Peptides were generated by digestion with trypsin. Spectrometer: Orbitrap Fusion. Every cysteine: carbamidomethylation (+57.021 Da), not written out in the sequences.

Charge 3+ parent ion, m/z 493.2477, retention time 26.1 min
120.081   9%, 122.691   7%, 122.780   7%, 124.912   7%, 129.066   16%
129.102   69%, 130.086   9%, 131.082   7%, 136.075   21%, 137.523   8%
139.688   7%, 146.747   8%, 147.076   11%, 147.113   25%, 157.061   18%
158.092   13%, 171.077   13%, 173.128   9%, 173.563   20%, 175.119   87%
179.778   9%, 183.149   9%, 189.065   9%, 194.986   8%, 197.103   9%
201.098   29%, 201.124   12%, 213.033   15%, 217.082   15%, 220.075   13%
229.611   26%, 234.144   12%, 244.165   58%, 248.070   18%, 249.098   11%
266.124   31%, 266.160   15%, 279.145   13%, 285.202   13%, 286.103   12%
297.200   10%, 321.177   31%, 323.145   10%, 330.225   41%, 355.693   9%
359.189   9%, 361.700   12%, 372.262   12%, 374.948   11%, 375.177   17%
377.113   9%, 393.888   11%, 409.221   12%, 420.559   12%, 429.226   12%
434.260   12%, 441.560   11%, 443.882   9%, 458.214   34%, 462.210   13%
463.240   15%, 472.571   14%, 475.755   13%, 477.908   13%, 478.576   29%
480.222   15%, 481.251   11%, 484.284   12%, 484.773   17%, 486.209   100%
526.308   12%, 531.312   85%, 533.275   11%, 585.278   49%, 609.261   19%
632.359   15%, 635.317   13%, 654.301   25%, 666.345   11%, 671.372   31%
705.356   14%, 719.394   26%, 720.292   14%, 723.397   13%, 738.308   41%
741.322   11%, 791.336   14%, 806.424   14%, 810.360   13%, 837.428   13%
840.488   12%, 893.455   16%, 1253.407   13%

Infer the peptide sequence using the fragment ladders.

Precursor (3+) at m/z 493.2477: neutral mass 1476.721 Da.

y ions read from the C-terminal end; the starting point is water plus a proton (19.018):
y1 147.113: +128.095 = K
y2 234.144: +87.031 = S
y3 321.177: +87.033 = S
y4 434.260: +113.083 = L/I
y5 531.312: +97.052 = P
y6 632.359: +101.047 = T
y7 719.394: +87.035 = S
y8 806.424: +87.030 = S
y9 893.455: +87.031 = S
Intact peptide (MH+) less the final y ion: 584.27 = residues not identified by this step

b ions read from the N-terminal end; the starting point is a proton (1.007):
b2 266.124: +265.117 = a mass that would fit H + Q
b3 323.145: +57.021 = G
b4 486.209: +163.064 = Y
b5 585.278: +99.069 = V

Result: <265.117>GYVSSSTPLSSK, incomplete where a mass is shown. Read L as L or I.

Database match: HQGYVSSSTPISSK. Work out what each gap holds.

265.117 = HQ (calculated 265.117)
Its calculated mass is 1476.721 Da, and the precursor gives 1476.721.

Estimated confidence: 0.99
Labelled peaks: [(147.113, "y1 +K"), (234.144, "y2 +S"), (321.177, "y3 +S"), (434.260, "y4 +I"), (531.312, "y5 +P"), (266.160, "y5++"), (632.359, "y6 +T"), (719.394, "y7 +S"), (806.424, "y8 +S"), (893.455, "y9 +S"), (266.124, "b2 +HQ"), (323.145, "b3 +G"), (486.209, "b4 +Y"), (585.278, "b5 +V"), (129.102, "y1-H2O"), (130.086, "y1-NH3"), (249.098, "b2-NH3"), (654.301, "b6-H2O"), (458.214, "a4"), (136.075, "immonium Y")]